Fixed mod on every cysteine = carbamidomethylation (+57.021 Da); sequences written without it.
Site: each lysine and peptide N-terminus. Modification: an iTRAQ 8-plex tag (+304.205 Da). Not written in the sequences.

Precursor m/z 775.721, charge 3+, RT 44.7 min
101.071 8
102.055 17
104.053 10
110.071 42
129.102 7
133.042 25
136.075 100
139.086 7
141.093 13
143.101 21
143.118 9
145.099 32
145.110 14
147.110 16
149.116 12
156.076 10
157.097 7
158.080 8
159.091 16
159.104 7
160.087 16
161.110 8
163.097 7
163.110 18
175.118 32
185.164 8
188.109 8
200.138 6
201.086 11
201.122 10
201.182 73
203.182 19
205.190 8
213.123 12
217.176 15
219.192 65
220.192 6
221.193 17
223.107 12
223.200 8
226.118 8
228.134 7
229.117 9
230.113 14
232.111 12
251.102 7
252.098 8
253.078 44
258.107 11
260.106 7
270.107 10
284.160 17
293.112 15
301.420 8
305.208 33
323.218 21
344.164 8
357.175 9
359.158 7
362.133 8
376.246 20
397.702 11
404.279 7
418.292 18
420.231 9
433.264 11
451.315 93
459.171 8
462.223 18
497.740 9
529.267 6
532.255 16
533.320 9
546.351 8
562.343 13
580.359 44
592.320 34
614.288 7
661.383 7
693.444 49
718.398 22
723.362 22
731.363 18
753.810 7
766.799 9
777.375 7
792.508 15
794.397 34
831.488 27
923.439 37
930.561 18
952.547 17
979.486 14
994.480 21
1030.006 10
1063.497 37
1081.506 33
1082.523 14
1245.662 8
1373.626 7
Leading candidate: ATDMAEASYECVLEK (secure)
Calculated mass: 2324.1490 Da
Matched intensity: 37%
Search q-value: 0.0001
Source protein: Cofilin/actin-depolymerizing factor (C7M84_014722, A0A3R7Q305)
Residues: 127-141
Protein's organism: Penaeus vannamei
Cleavage: one end was not made by the enzyme
Stretches of unproven order: T2-D3, Y9-E10
Peaks accounted for:
- 451.315: y1 +K
- 580.359: y2 +E
- 693.444: y3 +L
- 792.508: y4 +V
- 952.547: y5 +C
- 376.246: b1 +A
- 592.320: b3 +TD
- 723.362: b4 +M
- 794.397: b5 +A
- 923.439: b6 +E
- 994.480: b7 +A
- 1081.506: b8 +S
- 1373.626: b10 +YE
- 562.343: y2-H2O
- 1063.497: b8-H2O
- 102.055: immonium E
- 104.053: immonium M
- 133.042: immonium C(cam)
- 136.075: immonium Y
- 305.208: cleaved tag

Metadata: Sample origin: Penaeus vannamei. Sample details: material: hepatopancreas; treatment: white spot syndrome virus infection; time: 12 h post infection. Enzyme: trypsin. Instrument | Q Exactive HF.